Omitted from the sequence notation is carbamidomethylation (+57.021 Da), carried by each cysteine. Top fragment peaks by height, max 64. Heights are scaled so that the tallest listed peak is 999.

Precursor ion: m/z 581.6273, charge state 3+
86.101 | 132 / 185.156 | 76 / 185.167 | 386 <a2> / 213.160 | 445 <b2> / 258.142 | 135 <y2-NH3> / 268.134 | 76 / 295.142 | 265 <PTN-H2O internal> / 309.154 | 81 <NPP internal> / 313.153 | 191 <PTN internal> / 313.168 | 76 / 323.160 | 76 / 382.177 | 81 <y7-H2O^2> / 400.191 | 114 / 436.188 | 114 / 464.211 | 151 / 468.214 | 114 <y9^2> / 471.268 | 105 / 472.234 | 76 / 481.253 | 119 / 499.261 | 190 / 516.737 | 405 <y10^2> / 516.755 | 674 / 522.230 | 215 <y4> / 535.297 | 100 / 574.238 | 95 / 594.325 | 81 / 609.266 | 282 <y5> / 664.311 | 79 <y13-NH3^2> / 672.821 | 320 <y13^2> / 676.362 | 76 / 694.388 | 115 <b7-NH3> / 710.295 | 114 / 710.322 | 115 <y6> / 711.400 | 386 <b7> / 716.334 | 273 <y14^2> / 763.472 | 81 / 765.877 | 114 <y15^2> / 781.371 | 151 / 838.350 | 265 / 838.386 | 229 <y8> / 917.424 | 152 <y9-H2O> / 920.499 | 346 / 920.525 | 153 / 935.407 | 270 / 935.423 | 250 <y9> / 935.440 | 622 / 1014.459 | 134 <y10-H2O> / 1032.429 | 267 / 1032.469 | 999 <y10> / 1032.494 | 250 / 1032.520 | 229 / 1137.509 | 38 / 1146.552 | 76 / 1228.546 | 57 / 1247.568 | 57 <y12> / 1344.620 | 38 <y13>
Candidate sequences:
* VLVSPTNPPGATSSCQK (prob. 99%)
Precursor error: -3.9 ppm
Intensity explained: 53%
Bond coverage: 10 of 16
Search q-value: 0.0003
Taxon: Homo sapiens
Neutral mass: 1741.860 Da
Order not fixed by the main ion series: V1-L2, T6-N7, G10-A11, S14-K17

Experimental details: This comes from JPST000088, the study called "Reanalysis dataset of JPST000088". Source species: Homo sapiens. Raw data were re-searched with three search engines and a combined score under target-decoy FDR control. Runs are repeated analyses of the same fibroblast line, with no experimental groups. The digest was prepared with trypsin. MS instrument: TripleTOF 5600.